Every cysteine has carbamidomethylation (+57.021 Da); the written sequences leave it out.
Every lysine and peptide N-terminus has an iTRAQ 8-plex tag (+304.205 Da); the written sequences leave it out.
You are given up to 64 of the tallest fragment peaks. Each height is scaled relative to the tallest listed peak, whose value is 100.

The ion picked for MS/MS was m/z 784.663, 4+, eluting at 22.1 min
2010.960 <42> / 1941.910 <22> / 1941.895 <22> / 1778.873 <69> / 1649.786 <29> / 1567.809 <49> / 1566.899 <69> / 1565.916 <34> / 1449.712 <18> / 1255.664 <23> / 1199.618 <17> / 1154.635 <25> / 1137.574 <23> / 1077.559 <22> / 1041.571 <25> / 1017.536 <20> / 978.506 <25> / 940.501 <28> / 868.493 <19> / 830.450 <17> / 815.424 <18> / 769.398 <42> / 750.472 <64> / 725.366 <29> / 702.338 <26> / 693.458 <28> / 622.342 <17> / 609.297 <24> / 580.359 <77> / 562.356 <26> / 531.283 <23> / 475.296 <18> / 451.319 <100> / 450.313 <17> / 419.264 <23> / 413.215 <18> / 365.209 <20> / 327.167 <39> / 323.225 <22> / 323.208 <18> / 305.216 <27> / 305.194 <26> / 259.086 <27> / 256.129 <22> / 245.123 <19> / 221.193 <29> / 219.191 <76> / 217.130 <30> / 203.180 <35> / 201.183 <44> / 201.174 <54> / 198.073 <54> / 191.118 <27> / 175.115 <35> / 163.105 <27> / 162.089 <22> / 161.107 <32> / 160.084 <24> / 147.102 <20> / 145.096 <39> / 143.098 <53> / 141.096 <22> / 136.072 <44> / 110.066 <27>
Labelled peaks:
ion	m/z
cleaved tag	305.216
y1+	451.319
y2-H2O+	562.356
y2+	580.359
y3+	693.458
b7++	725.366
y4+	750.472
b7+	1449.712
b9+	1649.786
b11+	1941.895
Candidates: {"KDDDHDDEAEYSPFLGIEK": "fairly confident, 90%"}
Share of listed intensity explained: 20%; Precursor neutral mass: 3134.623 Da; Residues whose order the peaks leave open: K1-D7, E8-A9, E10-Y11, S12-L15

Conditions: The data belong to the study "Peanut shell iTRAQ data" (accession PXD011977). The biological source of the sample is Arachis hypogaea. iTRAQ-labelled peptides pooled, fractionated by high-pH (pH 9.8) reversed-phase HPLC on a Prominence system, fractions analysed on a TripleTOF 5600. Experimental condition: run type: fraction series; material: shell; extract: high-pH reversed-phase peptide fraction; itraq channels: mixed treatment conditions. Cleaved with trypsin. Spectra from TripleTOF 5600.